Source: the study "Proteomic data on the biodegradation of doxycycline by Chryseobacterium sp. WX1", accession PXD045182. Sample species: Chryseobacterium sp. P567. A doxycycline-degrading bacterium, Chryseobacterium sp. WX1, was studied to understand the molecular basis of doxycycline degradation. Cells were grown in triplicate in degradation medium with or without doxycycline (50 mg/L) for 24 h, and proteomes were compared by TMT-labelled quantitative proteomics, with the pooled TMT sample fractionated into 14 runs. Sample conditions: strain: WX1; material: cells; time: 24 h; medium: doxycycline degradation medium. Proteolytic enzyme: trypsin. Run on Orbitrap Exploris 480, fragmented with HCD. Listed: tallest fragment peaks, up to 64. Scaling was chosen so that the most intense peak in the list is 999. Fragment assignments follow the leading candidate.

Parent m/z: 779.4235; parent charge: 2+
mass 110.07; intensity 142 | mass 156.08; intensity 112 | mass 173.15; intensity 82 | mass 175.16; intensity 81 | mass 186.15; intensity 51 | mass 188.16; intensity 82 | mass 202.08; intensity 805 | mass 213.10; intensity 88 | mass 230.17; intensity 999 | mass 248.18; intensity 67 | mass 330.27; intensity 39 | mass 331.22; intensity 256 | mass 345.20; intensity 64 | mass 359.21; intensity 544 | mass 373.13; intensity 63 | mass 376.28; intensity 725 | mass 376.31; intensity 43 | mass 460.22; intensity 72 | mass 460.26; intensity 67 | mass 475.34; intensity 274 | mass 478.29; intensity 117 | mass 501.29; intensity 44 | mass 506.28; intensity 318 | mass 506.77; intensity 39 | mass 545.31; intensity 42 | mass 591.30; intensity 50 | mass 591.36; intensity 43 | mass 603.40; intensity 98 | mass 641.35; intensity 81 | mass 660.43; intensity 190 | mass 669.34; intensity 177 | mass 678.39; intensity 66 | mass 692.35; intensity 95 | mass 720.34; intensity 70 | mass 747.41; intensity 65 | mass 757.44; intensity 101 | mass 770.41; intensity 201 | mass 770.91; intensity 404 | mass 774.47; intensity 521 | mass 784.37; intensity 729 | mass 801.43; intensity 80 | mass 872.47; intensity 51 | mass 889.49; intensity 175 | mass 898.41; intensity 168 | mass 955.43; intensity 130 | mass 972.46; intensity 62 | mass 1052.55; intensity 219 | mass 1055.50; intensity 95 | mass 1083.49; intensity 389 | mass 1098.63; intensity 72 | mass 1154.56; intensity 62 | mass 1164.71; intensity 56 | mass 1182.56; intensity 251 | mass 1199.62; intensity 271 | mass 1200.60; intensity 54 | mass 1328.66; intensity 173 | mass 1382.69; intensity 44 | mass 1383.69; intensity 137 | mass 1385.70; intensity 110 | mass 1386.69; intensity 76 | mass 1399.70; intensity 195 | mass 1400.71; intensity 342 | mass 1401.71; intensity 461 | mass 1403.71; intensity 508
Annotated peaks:
| m/z | ion |
|---|---|
| 376.28 | y1+ |
| 475.34 | y2+ |
| 603.40 | y3+ |
| 660.43 | y4+ |
| 774.47 | y5+ |
| 889.49 | y6+ |
| 1052.55 | y7+ |
| 1199.62 | y8+ |
| 359.21 | b1+ |
| 506.28 | b2+ |
| 669.34 | b3+ |
| 784.37 | b4+ |
| 898.41 | b5+ |
| 955.43 | b6+ |
| 1083.49 | b7+ |
| 1182.56 | b8+ |
| 757.44 | y5-NH3+ |
| 872.47 | y6-NH3+ |
| 331.22 | a1+ |
| 478.29 | a2+ |
| 641.35 | a3+ |
| 1055.50 | a7+ |
| 1154.56 | a8+ |
| 770.41 | precursor-H2O++ |
| 770.91 | precursor-NH3++ |
| 230.17 | intact tag |
Candidate: [TMT6plex]-EFYDNGQVK[TMT6plex]
P(correct): 0.90
Mass error: +5.4 ppm | Intensity explained: 61% | Bond coverage: 8 of 8 | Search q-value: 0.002 | Order taken from the database: none